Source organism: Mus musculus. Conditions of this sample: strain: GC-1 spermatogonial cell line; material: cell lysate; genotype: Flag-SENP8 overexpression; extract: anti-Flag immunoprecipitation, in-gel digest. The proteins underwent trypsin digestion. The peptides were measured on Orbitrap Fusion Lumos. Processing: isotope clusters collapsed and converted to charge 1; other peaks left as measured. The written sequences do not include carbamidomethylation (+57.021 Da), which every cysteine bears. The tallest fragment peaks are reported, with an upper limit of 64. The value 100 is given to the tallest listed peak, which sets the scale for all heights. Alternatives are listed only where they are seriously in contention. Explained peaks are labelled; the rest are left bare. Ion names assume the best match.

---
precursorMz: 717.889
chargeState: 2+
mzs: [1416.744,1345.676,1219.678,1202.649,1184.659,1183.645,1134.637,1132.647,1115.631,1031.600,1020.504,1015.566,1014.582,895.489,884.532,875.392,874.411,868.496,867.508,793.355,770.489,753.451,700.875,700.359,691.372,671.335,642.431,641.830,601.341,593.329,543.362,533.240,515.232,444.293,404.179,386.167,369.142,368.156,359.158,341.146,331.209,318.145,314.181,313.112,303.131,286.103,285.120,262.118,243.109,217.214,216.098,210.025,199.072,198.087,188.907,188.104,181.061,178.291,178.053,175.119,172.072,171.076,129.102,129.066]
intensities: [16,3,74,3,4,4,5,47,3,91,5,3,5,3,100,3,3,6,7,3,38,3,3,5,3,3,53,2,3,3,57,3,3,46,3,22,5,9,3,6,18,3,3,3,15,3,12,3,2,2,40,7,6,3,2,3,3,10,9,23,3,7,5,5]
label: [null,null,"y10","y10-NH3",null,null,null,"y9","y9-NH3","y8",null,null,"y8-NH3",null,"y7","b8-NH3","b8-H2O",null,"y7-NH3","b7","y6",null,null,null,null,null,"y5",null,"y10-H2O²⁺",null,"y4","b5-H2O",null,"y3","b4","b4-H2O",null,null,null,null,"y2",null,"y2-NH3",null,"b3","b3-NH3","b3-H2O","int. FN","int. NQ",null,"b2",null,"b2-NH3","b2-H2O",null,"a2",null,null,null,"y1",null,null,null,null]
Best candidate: TNSTFNQVVLK(fo)R [90%]
Modifications: formylation on K11; Theoretical neutral mass: 1433.7627 Da; Share of listed intensity explained: 82%; Backbone bonds with an ion: 10 of 11; From protein: Large ribosomal subunit protein eL18 (Rpl18, P35980); Taxon: Mus musculus; Order taken from the database: T1-N2